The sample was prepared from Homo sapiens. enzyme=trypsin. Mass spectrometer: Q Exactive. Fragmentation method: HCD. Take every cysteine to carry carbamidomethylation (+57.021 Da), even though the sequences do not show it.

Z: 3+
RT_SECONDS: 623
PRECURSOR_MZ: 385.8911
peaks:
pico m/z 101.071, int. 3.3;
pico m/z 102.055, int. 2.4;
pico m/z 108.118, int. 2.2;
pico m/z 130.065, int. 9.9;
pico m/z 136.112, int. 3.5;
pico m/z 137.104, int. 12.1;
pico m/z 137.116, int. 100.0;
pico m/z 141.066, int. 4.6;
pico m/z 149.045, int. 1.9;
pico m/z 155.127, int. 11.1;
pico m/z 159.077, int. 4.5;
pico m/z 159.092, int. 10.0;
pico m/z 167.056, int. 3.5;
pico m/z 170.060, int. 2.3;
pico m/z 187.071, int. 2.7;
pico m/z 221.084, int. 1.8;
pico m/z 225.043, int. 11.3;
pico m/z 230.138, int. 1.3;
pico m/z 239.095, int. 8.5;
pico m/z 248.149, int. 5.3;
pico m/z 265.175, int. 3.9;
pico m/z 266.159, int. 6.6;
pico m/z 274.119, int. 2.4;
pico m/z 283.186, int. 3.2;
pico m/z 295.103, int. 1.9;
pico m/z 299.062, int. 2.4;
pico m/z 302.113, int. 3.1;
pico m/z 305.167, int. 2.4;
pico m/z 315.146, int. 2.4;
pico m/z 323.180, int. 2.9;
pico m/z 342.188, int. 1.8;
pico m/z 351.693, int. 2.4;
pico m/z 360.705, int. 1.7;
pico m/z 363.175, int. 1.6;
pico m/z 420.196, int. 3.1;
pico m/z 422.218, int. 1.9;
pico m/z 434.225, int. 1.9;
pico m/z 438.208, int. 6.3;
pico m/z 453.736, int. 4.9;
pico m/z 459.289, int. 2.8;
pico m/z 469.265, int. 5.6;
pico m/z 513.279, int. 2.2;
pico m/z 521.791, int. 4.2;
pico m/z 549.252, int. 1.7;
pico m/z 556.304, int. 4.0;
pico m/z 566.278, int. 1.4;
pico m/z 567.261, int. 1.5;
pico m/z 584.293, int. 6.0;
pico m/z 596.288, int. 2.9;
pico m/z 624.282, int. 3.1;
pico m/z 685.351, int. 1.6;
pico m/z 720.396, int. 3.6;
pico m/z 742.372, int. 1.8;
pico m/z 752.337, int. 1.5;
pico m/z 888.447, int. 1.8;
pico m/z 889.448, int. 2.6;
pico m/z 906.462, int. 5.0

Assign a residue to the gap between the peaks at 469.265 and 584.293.
The two peaks differ by 115.028; this matches aspartate (D), residue mass 115.027.

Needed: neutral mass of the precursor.
1154.651 Da. Working: subtract the proton mass 1.00728 from the m/z, then multiply by 3.

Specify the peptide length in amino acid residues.
9 residues.

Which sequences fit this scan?
IK[Label:13C(6)15N(2)]GEK[Label:13C(6)15N(2)]DWQK[Label:13C(6)15N(2)] - near certain

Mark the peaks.
m/z 101.071: Imm-Q
m/z 102.055: Imm-E
m/z 137.116: y1-18
m/z 155.127: y1
m/z 159.092: Imm-W
m/z 265.175: y2-18
m/z 266.159: y2-17
m/z 283.186: y2
m/z 305.167: internal-K[Label:13C(6)15N(2)]GE-18
m/z 323.180: internal-K[Label:13C(6)15N(2)]GE
m/z 360.705: y5^2
m/z 438.208: internal-GEK[Label:13C(6)15N(2)]D
m/z 453.736: y7^2
m/z 459.289: internal-K[Label:13C(6)15N(2)]GEK[Label:13C(6)15N(2)]
m/z 469.265: y3
m/z 513.279: y8-17^2
m/z 521.791: y8^2
m/z 566.278: y4-18
m/z 567.261: y4-17
m/z 584.293: y4
m/z 720.396: y5
m/z 888.447: y7-18
m/z 906.462: y7

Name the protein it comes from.
DNA topoisomerase 1 (TOP1, P11387), residues 435 to 443.

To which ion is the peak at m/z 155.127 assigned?
The peak at m/z 155.127 is the ion y1, which here means the last residue (K), charge 1+.

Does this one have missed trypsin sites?
None.

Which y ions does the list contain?
y1, y2, y3, y4, y5, y7 and y8.